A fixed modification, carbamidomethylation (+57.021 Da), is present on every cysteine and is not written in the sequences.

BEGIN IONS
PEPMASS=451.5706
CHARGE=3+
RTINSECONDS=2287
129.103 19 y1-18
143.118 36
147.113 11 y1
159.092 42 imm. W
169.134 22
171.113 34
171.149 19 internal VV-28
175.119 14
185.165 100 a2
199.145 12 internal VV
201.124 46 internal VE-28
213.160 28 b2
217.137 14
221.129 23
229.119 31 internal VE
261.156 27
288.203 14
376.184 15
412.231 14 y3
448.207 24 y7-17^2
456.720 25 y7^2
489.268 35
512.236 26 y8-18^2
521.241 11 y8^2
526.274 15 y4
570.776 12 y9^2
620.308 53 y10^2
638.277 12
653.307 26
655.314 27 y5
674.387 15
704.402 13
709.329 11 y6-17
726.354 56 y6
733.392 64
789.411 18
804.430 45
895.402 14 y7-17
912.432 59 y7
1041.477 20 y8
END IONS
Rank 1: LVVEWAENHQK
Confidence in the match: 0.99
Mods: none; Molecular formula: C61H93N17O18; Precursor error: +1.1 ppm; Bonds covered: 9 of 10; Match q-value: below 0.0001; Protein match: Transcriptional regulator (Moth_0618, Q2RKU1); Protein positions: 69-79; Taxon: Moorella thermoacetica; Neutral mass: 1351.690 Da
Probable co-eluting peptide: VALMLDNK, charge 2, m/z 452.25; its peaks: b2 171.113, y2 261.156, y3 376.184, y4 489.268, y6 733.392, y7 804.430

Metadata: Sample organism: Moorella thermoacetica ATCC 39073. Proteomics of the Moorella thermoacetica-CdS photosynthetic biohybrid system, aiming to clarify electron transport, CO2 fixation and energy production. Sample conditions: strain: ATCC 39073. The digestion used trypsin. MS instrument: Orbitrap Fusion Lumos | fragmentation: HCD.